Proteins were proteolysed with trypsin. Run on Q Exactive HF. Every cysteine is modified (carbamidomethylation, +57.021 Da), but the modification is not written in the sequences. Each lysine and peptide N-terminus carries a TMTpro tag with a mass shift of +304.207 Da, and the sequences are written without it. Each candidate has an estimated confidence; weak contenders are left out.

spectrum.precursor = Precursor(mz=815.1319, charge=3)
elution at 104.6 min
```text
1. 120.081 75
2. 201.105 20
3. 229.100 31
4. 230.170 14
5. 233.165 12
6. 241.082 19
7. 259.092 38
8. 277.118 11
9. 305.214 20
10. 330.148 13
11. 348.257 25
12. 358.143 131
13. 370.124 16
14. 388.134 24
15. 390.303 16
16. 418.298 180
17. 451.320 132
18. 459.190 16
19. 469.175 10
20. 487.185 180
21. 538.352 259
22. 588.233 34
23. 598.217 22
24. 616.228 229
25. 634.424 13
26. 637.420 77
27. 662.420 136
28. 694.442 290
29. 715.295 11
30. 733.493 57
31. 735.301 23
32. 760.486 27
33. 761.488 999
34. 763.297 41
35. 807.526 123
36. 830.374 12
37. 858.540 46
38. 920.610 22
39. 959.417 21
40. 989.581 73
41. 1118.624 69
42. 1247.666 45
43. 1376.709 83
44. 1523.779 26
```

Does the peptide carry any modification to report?
No, nothing to report.

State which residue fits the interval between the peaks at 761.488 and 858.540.
Subtraction gives 97.052, which matches the residue mass of proline (P) (97.053).

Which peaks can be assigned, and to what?
- 451.32: y1
- 538.35: y2
- 637.42: y3
- 694.44: y4
- 807.53: y5
- 920.61: y6
- 418.30: b1
- 662.42: b3
- 761.49: b4
- 858.54: b5
- 989.58: b6
- 1118.62: b7
- 1247.67: b8
- 1376.71: b9
- 1523.78: b10
- 390.30: a1
- 634.42: a3
- 733.49: a4
- 201.11: int. PM-CO
- 229.10: int. PM
- 241.08: int. EE-H2O
- 259.09: int. EE
- 277.12: int. EF
- 358.14: int. PME
- 370.12: int. EEE-H2O
- 388.13: int. EEE
- 487.19: int. PMEE
- 616.23: int. PMEEE
- 763.30: int. PMEEEF
- 120.08: F immonium
- 305.21: intact tag

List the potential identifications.
LPFVPMEEEFILGVSK
Reliability: high

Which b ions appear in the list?
b1, b3, b4, b5, b6, b7, b8, b9 and b10.

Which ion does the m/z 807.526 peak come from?
Peak at m/z 807.526, assigned y5: the last 5 residues (LGVSK), charge 1+.

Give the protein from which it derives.
Integrin beta-1-binding protein 1 (Itgb1bp1, A0A8I6GLU4), residues 101 to 116.

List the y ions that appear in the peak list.
y1, y2, y3, y4, y5 and y6.